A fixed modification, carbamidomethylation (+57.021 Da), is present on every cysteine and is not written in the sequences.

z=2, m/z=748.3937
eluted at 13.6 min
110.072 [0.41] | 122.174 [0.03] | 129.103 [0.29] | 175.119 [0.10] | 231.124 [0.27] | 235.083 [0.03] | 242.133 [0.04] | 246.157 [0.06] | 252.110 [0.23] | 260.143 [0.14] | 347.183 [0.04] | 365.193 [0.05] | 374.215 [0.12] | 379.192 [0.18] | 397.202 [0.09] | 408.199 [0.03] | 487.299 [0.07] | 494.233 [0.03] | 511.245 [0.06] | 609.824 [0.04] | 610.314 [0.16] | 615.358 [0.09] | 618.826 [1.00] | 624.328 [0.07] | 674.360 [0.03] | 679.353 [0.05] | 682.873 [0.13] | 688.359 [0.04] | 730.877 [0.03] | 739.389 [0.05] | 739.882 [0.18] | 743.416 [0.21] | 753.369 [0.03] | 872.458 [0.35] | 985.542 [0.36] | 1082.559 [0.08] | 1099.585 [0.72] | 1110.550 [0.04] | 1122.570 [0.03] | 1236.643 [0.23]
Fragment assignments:
| m/z | ion |
|---|---|
| 175.12 | y1 +R |
| 246.16 | y2 +A |
| 374.22 | y3 +Q |
| 487.30 | y4 +I |
| 615.36 | y5 +Q |
| 743.42 | y6 +Q |
| 872.46 | y7 +E |
| 985.54 | y8 +L |
| 1099.59 | y9 +N |
| 1236.64 | y10 +H |
| 618.83 | y10^2 |
| 682.87 | y11^2 +K |
| 260.14 | b2 +MK |
| 397.20 | b3 +H |
| 511.25 | b4 +N |
| 624.33 | b5 +L |
| 753.37 | b6 +E |
| 1122.57 | b9 +QQI |
| 1082.56 | y9-17 |
| 609.82 | y10-18^2 |
| 610.31 | y10-17^2 |
| 674.36 | y11-17^2 |
| 242.13 | b2-18 |
| 379.19 | b3-18 |
| 739.39 | prec-18^2 |
| 739.88 | prec-17^2 |
| 252.11 | int. HN |
| 365.19 | int. HNL |
| 494.23 | int. HNLE |
| 110.07 | H immonium |
Potential peptides:
  MKHNLEQQIQAR - 0.99
Modified residues: none
Theoretical neutral mass: 1494.7725 Da
Precursor error: +0.2 ppm
Bond coverage: 11 of 11
Neutral mass: 1494.773 Da
Stretches of unproven order: none

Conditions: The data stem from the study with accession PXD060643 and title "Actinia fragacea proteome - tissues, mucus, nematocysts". Sample from Actinia fragacea. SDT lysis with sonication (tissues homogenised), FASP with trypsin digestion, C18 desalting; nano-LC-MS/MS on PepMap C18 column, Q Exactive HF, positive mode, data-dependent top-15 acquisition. Sample details: extract: SDT buffer protein extract, trypsin digest. The peptides come from proteins digested with trypsin. Peptides were fragmented with HCD and the spectra were recorded on Q Exactive HF.